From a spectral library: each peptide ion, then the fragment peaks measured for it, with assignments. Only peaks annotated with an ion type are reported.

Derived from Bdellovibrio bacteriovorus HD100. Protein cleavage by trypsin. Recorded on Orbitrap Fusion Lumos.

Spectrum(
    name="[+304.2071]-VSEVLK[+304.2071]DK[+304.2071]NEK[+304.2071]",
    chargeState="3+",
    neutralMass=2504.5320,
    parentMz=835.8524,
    mz=[305.216, 376.288, 404.281, 451.318, 563.855, 690.424, 690.923, 694.403, 719.426, 829.845, 830.181, 832.509, 1051.621, 1052.131, 1379.823],
    rel_int=[0.48, 0.58, 0.42, 0.47, 0.57, 0.38, 0.40, 0.64, 0.59, 0.36, 0.99, 0.35, 0.49, 1.00, 0.54],
    ion=["whole tag", "a_1", "b_1", "y_1", "y_4 2+", "b_7 2+", "b_7 2+ 13C", "y_3", "b_4", "parent-H2O 3+", "parent-NH3 3+", "b_5", "y_10 2+", "y_10 2+ 13C", "b_7"]
)
Match confidence: very high

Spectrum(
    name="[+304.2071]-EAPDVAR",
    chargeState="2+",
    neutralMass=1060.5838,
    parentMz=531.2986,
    mz=[175.119, 213.087, 229.129, 246.156, 284.124, 305.215, 312.155, 328.197, 345.224, 383.193, 406.262, 434.257, 443.223, 477.301, 505.294, 540.279, 557.303, 611.315, 628.340, 717.374, 788.450, 816.441],
    rel_int=[0.38, 0.07, 0.10, 0.05, 0.04, 0.06, 0.06, 0.03, 1.00, 0.09, 0.05, 0.20, 0.05, 0.03, 0.29, 0.13, 0.11, 0.06, 0.43, 0.65, 0.02, 0.16],
    ion=["y_1", "internal PD", "y_2-NH3", "y_2", "internal APD", "whole tag", "internal PDV", "y_3-NH3", "y_3", "internal APDV", "a_1", "b_1", "y_4-NH3", "a_2", "b_2", "y_5-NH3", "y_5", "y_6-NH3", "y_6", "b_4", "a_5", "b_5"]
)
Match confidence: very high

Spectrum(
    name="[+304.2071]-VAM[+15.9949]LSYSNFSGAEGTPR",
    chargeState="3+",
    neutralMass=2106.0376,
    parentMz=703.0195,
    mz=[305.214, 404.284, 412.233, 430.242, 475.320, 558.356, 559.283, 622.353, 687.341, 735.438, 774.371, 804.461, 822.471, 921.445, 1035.482, 1122.509],
    rel_int=[0.32, 0.20, 0.16, 0.23, 1.00, 0.25, 0.18, 0.88, 0.35, 0.45, 0.96, 0.27, 0.41, 0.29, 0.28, 0.27],
    ion=["whole tag", "b_1", "y_4-H2O", "y_4", "b_2", "b_3-CH4SO", "y_5", "b_3", "y_7", "b_4", "y_8", "b_5-H2O", "b_5", "y_9", "y_10", "y_11"]
)
Match confidence: very high